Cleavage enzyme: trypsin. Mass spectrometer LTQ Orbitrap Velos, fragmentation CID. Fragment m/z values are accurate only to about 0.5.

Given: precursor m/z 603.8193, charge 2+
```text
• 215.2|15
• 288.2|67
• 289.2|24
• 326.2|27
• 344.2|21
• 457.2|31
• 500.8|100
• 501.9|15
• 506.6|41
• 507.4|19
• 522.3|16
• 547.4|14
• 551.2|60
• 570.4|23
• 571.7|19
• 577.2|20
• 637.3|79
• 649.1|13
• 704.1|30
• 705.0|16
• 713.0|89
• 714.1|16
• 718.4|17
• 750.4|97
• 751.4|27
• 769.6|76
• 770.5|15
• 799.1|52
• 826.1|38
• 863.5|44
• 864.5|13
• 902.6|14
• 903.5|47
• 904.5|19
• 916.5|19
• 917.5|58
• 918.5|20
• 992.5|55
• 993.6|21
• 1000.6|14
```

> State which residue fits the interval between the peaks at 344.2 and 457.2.
A residue mass of 113.1, that of leucine or isoleucine (L/I), matches the observed gap of 113.0.

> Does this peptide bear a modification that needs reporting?
Yes. Modification list: oxidation on M9.

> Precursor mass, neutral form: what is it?
Neutral mass = 2 × (m/z − 1.00728) = 1205.624 Da.

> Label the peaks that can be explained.
522.3,y4
637.3,y5
750.4,y6
863.5,y7
992.5,y8
547.4,y9^2
215.2,b2
344.2,b3
457.2,b4
570.4,b5
326.2,b3-H2O
751.4,y6+i
864.5,y7+i
993.6,y8+i

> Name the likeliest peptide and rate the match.
1. ITEIIDEVM[Oxidation]K [confident]

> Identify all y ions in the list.
y4, y5, y6, y7, y8 and y9.

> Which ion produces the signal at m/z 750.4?
m/z 750.4: y6, the last 6 residues (IDEVMK), charge 1+.

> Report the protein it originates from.
Dynein light chain Tctex-type 1-like protein (S5CK88), residues 19 to 28.